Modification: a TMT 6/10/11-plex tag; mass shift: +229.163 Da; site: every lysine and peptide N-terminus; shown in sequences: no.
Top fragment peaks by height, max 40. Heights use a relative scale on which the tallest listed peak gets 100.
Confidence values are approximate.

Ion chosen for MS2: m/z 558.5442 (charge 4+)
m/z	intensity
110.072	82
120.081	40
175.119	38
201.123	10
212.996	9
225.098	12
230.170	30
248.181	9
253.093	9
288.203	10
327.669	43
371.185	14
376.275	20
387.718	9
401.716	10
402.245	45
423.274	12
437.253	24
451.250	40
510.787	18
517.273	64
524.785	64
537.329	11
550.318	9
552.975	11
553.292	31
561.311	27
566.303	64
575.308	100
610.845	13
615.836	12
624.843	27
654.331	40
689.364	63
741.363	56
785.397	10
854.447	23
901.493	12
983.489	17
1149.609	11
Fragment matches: immonium H 110.07, immonium F 120.08, y1 175.12, int(TV) 201.12, int(SH) 225.10, tag ion 230.17, int(HD) 253.09, y2 288.20, y5²⁺ 327.67, y6²⁺ 371.19, b5²⁺ 401.72, y3 402.25, b6²⁺ 451.25, y4 517.27, b7²⁺ 524.79, b8-H2O²⁺ 566.30, b8²⁺ 575.31, b9-H2O²⁺ 615.84, b9²⁺ 624.84, y5 654.33, b10²⁺ 689.36, y6 741.36, b5-NH3 785.40, y7 854.45, b6 901.49, y8 983.49, b8 1149.61
Peptide: ERESAVFTVELSHDNIR (0.99)
Chemical formula: C93[13C]4H156N27[15N]O32
Monoisotopic mass: 2230.1545 Da
Bonds covered: 12 of 16
Protein: Titin (TTN, A0A5F5PKC5)
Residues: 12832-12848
Species: Equus caballus
Measured neutral mass: 2230.148 Da

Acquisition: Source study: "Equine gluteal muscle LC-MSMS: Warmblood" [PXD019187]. The sample under study is from Equus caballus. Sample conditions: strain: Warmblood; material: gluteus medius muscle; mixed groups: myofibrillar myopathy and control horses in one TMT10 set; extract: RIPA buffer protein extract, tryptic peptides. Peptides were generated by digestion with trypsin. Acquired on Q Exactive HF.